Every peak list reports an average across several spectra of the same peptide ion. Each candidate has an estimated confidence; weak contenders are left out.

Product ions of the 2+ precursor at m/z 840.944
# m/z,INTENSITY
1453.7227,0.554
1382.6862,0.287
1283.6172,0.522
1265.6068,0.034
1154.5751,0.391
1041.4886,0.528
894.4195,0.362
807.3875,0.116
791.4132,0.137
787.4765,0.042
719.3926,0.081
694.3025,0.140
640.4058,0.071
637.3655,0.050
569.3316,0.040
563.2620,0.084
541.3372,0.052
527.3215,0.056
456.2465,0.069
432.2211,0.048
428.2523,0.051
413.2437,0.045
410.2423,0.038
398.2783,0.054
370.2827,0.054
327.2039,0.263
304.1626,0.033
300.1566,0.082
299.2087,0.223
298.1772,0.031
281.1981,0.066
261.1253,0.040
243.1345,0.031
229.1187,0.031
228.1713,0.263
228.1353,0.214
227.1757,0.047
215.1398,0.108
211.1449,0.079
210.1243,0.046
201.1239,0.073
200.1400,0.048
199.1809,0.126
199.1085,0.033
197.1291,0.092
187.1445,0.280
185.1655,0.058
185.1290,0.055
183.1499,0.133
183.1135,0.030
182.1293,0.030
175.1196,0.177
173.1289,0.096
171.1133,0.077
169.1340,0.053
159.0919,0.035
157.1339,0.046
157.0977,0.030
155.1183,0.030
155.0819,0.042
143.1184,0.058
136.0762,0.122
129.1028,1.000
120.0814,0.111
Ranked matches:
1. VKAVELFSLMMQER - firm, 99%
Modified residues: none; Formula: C74H125N19O21S2; Calculated monoisotopic mass: 1679.8739 Da; Intensity explained: 62%; Bond coverage: 13 of 13; From protein: Ribonucleoside-diphosphate reductase 1 subunit alpha (nrdA, P00452); Residues: 393-406; Order not fixed by the main ion series: none
Identified fragments: y1 175.1196 | y2 304.1626 | y3 432.2211 | y4 563.2620 | y5 694.3025 | y6 807.3875 | y7 894.4195 | y8 1041.4886 | y9 1154.5751 | y10 1283.6172 | y11 1382.6862 | y12 1453.7227 | y13++ 791.4132 | b2 228.1713 | b3 299.2087 | b4 398.2783 | b5 527.3215 | b6 640.4058 | b7 787.4765 | y10-H2O 1265.6068 | b2-NH3 211.1449 | b3-H2O 281.1981 | a4 370.2827 | int(AV-CO) 143.1184 | int(AV) 171.1133 | int(SL-CO) 173.1289 | int(SL-H2O) 183.1135 | int(KA) 200.1400 | int(SL) 201.1239 | int(EL-CO) 215.1398 | int(VE) 229.1187 | int(EL) 243.1345 | int(AVE) 300.1566 | int(AVEL) 413.2437 | int(KAVE) 428.2523 | immonium F 120.0814

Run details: The sample under study is from Escherichia coli. The fragments were produced by HCD.